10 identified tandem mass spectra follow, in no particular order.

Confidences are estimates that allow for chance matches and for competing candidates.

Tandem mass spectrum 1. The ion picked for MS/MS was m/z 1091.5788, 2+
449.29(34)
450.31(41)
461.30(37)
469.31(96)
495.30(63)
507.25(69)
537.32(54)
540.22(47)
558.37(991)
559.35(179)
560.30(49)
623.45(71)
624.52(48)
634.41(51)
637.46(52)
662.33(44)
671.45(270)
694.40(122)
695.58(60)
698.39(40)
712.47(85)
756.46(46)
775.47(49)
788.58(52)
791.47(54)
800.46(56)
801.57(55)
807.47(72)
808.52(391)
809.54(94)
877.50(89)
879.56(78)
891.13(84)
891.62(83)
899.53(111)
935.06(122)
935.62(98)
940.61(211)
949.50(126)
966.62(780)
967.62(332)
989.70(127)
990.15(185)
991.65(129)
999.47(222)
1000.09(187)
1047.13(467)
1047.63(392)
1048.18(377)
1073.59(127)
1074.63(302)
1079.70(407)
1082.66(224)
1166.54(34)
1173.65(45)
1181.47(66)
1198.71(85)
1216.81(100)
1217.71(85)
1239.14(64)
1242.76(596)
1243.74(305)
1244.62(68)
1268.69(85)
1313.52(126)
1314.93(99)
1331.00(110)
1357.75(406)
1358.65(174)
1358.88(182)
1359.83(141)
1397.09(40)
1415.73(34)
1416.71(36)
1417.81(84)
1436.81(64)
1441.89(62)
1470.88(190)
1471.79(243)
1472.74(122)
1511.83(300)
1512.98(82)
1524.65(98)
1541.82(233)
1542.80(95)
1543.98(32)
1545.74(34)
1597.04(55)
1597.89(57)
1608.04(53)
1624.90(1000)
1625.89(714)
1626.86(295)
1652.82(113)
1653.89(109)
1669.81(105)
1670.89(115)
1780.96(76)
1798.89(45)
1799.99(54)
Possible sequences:
  IATVQQAIDYISAHLPKQDA	99%
Fragment annotation: 461.30 y4 | 495.30 b5-H2O | 558.37 y5 | 559.35 y5 13C | 623.45 b6-H2O | 671.45 y6 | 694.40 b7-H2O | 712.47 b7 | 756.46 b14^2 | 791.47 y7-NH3 | 807.47 b8-H2O | 808.52 y7 | 809.54 y7 13C | 879.56 y8 | 899.53 y16^2 | 940.61 b9 | 966.62 y9 | 967.62 y9 13C | 989.70 b18^2 | 1047.13 b19^2 | 1079.70 y10 | 1082.66 parent-H2O^2 | 1198.71 b11-H2O | 1216.81 b11 | 1217.71 b11 13C | 1242.76 y11 | 1243.74 y11 13C | 1357.75 y12 | 1358.65 y12 13C | 1470.88 y13 | 1511.83 b14 | 1512.98 b14 13C | 1541.82 y14 | 1542.80 y14 13C | 1597.04 a15 | 1608.04 b15-NH3 | 1624.90 b15 | 1625.89 b15 13C | 1652.82 y15-NH3 | 1653.89 y15-NH3 13C | 1669.81 y15 | 1670.89 y15 13C | 1780.96 y16-NH3

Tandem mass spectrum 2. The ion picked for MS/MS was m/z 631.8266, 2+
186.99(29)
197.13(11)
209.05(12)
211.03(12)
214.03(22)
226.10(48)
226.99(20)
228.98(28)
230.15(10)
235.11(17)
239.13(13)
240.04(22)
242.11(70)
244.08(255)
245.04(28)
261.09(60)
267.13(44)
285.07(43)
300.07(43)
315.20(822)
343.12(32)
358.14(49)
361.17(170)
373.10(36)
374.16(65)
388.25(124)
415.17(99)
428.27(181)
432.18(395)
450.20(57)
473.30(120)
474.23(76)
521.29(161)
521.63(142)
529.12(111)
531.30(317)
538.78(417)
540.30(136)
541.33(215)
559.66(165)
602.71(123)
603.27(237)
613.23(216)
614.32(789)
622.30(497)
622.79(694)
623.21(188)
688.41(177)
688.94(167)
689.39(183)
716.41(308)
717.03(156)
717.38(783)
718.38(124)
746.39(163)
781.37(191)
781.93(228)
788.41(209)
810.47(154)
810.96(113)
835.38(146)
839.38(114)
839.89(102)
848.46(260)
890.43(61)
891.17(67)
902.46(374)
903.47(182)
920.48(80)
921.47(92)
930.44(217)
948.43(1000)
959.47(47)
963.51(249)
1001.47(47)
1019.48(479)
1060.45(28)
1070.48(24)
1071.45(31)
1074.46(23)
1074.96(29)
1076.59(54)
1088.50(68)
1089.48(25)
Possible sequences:
  ADLDC[Carbamidomethyl]FLIAPK	99%
Fragment annotation: 186.99 b2 | 226.10 y2-H2O | 244.08 y2 | 300.07 b3 | 315.20 y3 | 415.17 b4 | 428.27 y4 | 538.78 y9^2 | 541.33 y5 | 622.79 parent-H2O^2 | 688.41 y6 | 835.38 b7 | 848.46 y7 | 920.48 a8 | 930.44 b8-H2O | 948.43 b8 | 963.51 y8 | 1001.47 b9-H2O | 1019.48 b9 | 1076.59 y9 | 1088.50 a10

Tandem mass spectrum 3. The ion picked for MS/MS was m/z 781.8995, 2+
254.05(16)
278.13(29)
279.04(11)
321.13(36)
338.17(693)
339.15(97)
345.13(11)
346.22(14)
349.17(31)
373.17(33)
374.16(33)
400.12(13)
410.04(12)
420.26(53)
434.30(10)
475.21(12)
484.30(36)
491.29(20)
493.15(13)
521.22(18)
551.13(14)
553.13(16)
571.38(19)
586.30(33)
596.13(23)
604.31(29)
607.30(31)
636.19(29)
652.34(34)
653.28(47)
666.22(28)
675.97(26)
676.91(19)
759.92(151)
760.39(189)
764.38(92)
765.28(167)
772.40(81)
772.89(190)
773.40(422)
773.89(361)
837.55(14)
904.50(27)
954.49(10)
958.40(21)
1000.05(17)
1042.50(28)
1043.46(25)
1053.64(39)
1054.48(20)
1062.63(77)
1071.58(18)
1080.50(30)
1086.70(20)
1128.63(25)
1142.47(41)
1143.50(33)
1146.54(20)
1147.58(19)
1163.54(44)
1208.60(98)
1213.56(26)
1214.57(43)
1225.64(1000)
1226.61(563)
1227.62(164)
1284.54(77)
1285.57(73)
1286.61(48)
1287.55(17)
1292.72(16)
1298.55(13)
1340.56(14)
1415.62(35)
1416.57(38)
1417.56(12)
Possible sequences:
  NRETPLTAAVGDYR	90%
Fragment annotation: 321.13 y2-NH3 | 338.17 y2 | 484.30 b4-NH3 | 772.89 parent-H2O^2 | 1053.64 b10 | 1054.48 b10 13C | 1062.63 y10 | 1146.54 y11-NH3 | 1163.54 y11 | 1208.60 b12-NH3 | 1225.64 b12 | 1226.61 b12 13C

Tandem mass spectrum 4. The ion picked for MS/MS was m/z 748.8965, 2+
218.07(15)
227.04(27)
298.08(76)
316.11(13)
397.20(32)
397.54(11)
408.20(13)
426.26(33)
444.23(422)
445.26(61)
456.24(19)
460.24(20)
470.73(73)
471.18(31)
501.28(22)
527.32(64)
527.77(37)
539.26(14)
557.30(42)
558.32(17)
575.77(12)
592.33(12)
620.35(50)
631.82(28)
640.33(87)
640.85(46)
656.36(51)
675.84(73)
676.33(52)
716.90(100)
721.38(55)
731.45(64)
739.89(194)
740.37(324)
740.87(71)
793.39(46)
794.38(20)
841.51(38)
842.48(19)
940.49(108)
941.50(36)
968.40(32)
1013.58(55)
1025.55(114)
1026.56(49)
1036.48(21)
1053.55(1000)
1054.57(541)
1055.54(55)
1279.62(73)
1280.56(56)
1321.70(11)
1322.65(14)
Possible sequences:
  RGLEAEHFIPEAK	99%
Fragment annotation: 218.07 y2 | 397.20 b7^2 | 426.26 y4-H2O | 444.23 y4 | 445.26 y4 13C | 456.24 b4 | 470.73 b8^2 | 527.32 b5 | 557.30 y5 | 558.32 y5 13C | 640.33 b11^2 | 656.36 b6 | 675.84 b12^2 | 740.37 parent-H2O^2 | 793.39 b7 | 794.38 b7 13C | 841.51 y7 | 842.48 y7 13C | 940.49 b8 | 941.50 b8 13C | 1025.55 a9 | 1036.48 b9-NH3 | 1053.55 b9 | 1054.57 b9 13C | 1279.62 b11 | 1280.56 b11 13C

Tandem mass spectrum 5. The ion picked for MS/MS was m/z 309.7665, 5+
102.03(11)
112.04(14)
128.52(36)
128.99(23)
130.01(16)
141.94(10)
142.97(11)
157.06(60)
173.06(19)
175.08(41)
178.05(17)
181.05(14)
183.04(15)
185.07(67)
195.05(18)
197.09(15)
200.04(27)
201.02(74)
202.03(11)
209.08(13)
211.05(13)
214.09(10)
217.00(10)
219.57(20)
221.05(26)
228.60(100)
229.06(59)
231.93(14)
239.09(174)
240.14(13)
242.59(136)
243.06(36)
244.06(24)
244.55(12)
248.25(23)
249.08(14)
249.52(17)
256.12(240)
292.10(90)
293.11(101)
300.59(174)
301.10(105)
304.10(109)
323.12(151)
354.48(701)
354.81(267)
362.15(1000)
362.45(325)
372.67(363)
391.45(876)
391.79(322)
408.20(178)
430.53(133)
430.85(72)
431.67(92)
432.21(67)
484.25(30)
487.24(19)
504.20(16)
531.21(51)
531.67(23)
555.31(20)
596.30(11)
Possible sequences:
  VRVEAQIHGGGHER	99%
Fragment annotation: 128.52 b2^2 | 157.06 y1-H2O | 175.08 y1 | 221.05 y3^2 | 239.09 b2-NH3 | 242.59 b4^2 | 256.12 b2 | 304.10 y2 | 354.48 y10^3 | 430.53 y12^3 | 484.25 b4 | 531.21 y10^2

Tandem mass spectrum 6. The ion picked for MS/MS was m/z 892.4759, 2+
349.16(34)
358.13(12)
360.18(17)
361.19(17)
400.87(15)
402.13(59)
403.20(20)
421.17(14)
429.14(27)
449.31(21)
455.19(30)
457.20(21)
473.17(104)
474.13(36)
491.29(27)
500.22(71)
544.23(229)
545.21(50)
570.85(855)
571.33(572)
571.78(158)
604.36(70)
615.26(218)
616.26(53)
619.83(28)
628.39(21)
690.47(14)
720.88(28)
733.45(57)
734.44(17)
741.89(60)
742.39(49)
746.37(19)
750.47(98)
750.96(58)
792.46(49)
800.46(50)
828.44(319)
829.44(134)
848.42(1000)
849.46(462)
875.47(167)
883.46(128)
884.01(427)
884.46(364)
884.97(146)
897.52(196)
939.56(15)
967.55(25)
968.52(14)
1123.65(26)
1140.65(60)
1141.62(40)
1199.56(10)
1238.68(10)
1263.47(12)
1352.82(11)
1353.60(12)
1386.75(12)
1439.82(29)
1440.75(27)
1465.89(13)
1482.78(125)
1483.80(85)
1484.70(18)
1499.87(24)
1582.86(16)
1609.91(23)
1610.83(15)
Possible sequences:
  NAVPFDSRPPAVTSGIR	99%
Fragment annotation: 449.31 y9^2 | 570.85 y11^2 | 615.26 y6-NH3 | 628.39 y12^2 | 750.47 y14^2 | 800.46 y8 | 883.46 parent-H2O^2 | 884.46 parent-NH3^2 | 897.52 y9 | 967.55 b9-NH3 | 968.52 b9-NH3 13C | 1123.65 y11-NH3 | 1140.65 y11 | 1141.62 y11 13C | 1439.82 b14 | 1440.75 b14 13C | 1482.78 y14-NH3 | 1483.80 y14-NH3 13C | 1499.87 y14 | 1609.91 b16 | 1610.83 b16 13C

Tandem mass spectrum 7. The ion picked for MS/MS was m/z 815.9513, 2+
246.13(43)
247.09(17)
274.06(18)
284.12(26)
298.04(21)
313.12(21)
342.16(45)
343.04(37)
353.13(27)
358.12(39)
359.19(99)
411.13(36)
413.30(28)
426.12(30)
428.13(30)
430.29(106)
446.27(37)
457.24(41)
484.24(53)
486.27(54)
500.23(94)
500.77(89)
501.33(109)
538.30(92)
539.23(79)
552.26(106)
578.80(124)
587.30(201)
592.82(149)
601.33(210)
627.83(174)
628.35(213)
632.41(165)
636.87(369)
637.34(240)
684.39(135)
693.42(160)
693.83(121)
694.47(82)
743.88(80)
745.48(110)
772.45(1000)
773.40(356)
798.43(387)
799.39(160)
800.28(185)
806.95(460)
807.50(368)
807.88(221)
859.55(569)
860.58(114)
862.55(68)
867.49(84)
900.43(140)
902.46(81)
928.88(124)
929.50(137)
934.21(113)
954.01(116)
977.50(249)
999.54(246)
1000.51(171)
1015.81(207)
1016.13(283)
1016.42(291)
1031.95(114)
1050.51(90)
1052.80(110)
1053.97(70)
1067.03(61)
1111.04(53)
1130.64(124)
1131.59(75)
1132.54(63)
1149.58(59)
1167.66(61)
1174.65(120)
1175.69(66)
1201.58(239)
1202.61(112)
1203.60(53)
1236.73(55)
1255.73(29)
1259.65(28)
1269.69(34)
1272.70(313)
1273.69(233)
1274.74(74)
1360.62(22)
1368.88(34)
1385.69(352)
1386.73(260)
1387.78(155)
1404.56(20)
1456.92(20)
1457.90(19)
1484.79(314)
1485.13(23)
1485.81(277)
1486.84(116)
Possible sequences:
  SNRVSLDQVMAALVK	99%
Fragment annotation: 246.13 y2 | 342.16 y3-NH3 | 358.12 b3 | 359.19 y3 | 413.30 y4-NH3 | 430.29 y4 | 457.24 b4 | 484.24 y5-NH3 | 500.23 b9^2 | 501.33 y5 | 601.33 b11^2 | 632.41 y6 | 636.87 b12^2 | 693.42 b13^2 | 772.45 b7 | 773.40 b7 13C | 806.95 parent-H2O^2 | 859.55 y8 | 860.58 y8 13C | 900.43 b8 | 999.54 b9 | 1000.51 b9 13C | 1130.64 b10 | 1131.59 b10 13C | 1174.65 y11 | 1175.69 y11 13C | 1201.58 b11 | 1202.61 b11 13C | 1272.70 b12 | 1273.69 y12 | 1274.74 y12 13C | 1385.69 b13 | 1386.73 b13 13C | 1484.79 b14

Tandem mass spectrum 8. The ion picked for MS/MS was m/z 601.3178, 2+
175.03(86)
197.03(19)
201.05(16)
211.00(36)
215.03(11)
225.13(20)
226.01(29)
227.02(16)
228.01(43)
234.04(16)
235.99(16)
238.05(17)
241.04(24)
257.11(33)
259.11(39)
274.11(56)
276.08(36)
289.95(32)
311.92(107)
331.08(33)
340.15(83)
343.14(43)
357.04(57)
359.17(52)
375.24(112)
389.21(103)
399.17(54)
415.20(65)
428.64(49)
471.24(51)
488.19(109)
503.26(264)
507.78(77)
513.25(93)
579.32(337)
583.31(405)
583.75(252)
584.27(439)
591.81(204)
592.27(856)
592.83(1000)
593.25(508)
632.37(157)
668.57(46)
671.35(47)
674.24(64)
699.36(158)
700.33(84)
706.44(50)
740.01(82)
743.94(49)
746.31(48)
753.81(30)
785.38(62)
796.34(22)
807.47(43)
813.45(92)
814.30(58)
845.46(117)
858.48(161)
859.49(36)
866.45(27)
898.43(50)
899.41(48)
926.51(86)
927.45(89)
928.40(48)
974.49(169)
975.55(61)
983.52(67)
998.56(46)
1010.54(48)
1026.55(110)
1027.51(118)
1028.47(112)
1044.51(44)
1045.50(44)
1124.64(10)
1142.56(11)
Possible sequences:
  ARENVENITR	99%
Fragment annotation: 175.03 y1 | 228.01 b2 | 259.11 y2-NH3 | 276.08 y2 | 340.15 b3-NH3 | 389.21 y3 | 471.24 b4 | 503.26 y4 | 592.27 parent-H2O^2 | 632.37 y5 | 671.35 a6 | 699.36 b6 | 700.33 b6 13C | 785.38 a7 | 796.34 b7-NH3 | 813.45 b7 | 814.30 b7 13C | 845.46 y7 | 898.43 a8 | 926.51 b8 | 974.49 y8 | 975.55 y8 13C | 1010.54 b9-NH3 | 1027.51 b9

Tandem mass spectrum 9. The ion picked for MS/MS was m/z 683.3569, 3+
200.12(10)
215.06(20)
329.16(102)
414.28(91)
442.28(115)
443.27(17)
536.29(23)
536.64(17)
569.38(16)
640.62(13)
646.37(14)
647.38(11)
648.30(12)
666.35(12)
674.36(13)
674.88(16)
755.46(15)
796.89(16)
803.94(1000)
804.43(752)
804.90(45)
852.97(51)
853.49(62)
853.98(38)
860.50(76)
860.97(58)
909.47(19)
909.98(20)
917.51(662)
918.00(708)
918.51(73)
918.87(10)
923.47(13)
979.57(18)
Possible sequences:
  TINIPDTVGYNLPDRFGR	90%
Fragment annotation: 329.16 b3 | 414.28 a4 | 442.28 b4 | 443.27 b4 13C | 536.29 y14^3 | 803.94 y14^2 | 917.51 y16^2

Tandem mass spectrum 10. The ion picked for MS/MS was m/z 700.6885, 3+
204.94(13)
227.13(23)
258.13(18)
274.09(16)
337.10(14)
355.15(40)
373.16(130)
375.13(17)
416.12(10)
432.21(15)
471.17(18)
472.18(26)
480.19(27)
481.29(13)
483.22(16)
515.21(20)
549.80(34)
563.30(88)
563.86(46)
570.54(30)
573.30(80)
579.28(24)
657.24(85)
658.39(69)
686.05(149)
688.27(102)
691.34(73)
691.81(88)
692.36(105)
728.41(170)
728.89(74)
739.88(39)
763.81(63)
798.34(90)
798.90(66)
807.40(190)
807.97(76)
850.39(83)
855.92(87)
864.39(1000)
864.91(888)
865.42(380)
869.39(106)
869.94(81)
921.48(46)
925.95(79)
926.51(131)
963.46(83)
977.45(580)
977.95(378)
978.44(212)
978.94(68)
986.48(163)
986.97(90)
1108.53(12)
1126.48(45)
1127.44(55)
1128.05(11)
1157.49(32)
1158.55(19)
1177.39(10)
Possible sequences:
  TMIAVRPRAENSEASNPEK	90%
Fragment annotation: 355.15 y3-H2O | 373.16 y3 | 563.30 b10^2 | 579.28 y11-H2O^2 | 657.24 y12-H2O^2 | 728.41 b13^2 | 763.81 b14^2 | 798.34 b15-H2O^2 | 807.40 b15^2 | 855.92 b16-NH3^2 or b16-H2O^2 | 864.39 b16^2 | 869.39 y16-NH3^2 or y16-H2O^2 | 977.45 b18^2 | 1157.49 y11-H2O | 1158.55 y11-H2O 13C

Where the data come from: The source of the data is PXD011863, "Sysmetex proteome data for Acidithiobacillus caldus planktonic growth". The material is from Acidithiobacillus caldus. The proteins had been digested by trypsin. Instrument = LTQ Orbitrap Elite. Fragment masses are of low resolution, good to about 0.5 m/z.